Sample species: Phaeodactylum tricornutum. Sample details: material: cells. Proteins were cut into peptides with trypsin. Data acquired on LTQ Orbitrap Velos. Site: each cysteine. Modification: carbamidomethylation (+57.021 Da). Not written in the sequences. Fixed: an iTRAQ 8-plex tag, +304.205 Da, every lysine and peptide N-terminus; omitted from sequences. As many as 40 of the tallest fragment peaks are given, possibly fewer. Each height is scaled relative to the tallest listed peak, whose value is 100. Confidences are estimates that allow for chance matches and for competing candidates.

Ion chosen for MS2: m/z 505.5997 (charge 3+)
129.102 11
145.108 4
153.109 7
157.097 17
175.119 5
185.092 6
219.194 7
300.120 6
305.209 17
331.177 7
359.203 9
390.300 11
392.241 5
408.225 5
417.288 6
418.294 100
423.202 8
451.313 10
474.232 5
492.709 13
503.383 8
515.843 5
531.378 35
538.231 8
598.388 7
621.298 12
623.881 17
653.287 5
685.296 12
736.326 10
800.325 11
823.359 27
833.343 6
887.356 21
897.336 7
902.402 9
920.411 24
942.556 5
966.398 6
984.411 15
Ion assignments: {"internal PS-28": 157.097, "y1": 175.119, "internal PS": 185.092, "internal PSD": 300.120, "y3-64": 359.203, "a1": 390.300, "b1": 418.294, "y3": 423.202, "y4-64": 474.232, "y8^2": 492.709, "a2": 503.383, "b2": 531.378, "y4": 538.231, "y5-64": 621.298, "y5": 685.296, "y6-64": 736.326, "y6": 800.325, "y7-64": 823.359, "y7": 887.356, "y8-64": 920.411, "y8-18": 966.398, "y8": 984.411}
Top hit: LLPSDFDM[+15.9949]TR
Estimated probability: 99%
Next best: none
Elemental formula: C59[13C]7H107N16[15N]O21S
Theoretical neutral mass: 1513.7753 Da
Bond coverage: 8 of 9
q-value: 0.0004
Protein match: GCVT N-terminal domain-containing protein (PTTT1_LOCUS30450, A0A8J9TFJ6)
Organism: Phaeodactylum tricornutum
Measured neutral mass: 1513.777 Da
Residues whose order the peaks leave open: M8-T9